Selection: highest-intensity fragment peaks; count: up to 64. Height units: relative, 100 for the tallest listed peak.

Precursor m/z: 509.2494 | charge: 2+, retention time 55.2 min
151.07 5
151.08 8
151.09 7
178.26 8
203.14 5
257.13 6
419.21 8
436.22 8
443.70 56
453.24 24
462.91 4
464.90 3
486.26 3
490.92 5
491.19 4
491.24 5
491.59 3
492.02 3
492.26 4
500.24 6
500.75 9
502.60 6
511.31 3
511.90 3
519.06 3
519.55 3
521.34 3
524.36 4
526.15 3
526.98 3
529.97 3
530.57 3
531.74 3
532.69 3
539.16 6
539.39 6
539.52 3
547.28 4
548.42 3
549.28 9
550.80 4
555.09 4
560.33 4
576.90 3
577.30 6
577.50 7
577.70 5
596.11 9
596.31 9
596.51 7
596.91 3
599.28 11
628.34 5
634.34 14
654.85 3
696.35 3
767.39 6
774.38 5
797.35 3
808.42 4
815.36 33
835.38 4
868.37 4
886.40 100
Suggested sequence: MPVEAASEAL
Certainty: 0.90
Mods: none; Formula: C43H72N10O16S; Bond coverage: 3 of 9; Protein: Protocadherin-12 (PCDH12, Q9NPG4); Observed mass: 1016.484 Da
Marked peaks: 203.14 [y2], 419.21 [y4], 599.28 [b6], 815.36 [b8], 886.40 [b9], 797.35 [b8-H2O], 500.24 [precursor-H2O(2+)]

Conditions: This sample is of Homo sapiens origin. Recorded for this sample: material: brain tumor tissue; clinical group: medulloblastoma; extract: HLA class I immunoprecipitation (W6/32). Protease treatment was omitted before the peptides were measured. The fragmentation method was CID, and the measurements were made on Orbitrap Fusion Lumos.